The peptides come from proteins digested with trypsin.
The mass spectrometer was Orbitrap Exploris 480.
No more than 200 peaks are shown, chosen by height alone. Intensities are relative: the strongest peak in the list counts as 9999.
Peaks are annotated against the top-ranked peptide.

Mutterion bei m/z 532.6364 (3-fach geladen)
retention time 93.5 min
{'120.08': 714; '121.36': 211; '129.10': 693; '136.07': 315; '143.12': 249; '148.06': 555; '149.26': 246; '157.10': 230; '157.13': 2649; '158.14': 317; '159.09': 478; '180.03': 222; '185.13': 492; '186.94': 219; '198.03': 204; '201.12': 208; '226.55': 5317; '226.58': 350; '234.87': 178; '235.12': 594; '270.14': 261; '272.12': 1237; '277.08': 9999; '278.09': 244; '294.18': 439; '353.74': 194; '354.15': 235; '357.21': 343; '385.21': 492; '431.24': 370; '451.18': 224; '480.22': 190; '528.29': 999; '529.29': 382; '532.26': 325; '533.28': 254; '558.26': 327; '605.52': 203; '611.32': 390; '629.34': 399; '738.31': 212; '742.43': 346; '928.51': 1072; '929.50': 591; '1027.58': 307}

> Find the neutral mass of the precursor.
The neutral mass is 1594.887 Da, from (m/z − 1.00728) × 3.

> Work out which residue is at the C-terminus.
K (lysine).

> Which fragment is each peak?
294.18 [y2+ +FK] | 431.24 [y3+ +H] | 528.29 [y4+ +P] | 629.34 [y5+ +T] | 742.43 [y6+ +L] | 928.51 [y7+ +W] | 1027.58 [y8+ +V] | 185.13 [b2+ +AI] | 129.10 [y1-H2O+] | 611.32 [y5-H2O+] | 157.13 [a2+] | 272.12 [GVD internal] | 385.21 [IGVD internal] | 120.08 [imm F] | 159.09 [imm W] | 158.14 [a2+ iso1] | 529.29 [y4+ iso1] | 929.50 [y7+ iso1]

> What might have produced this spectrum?
1. AIGVDLVWLTPHFK 99%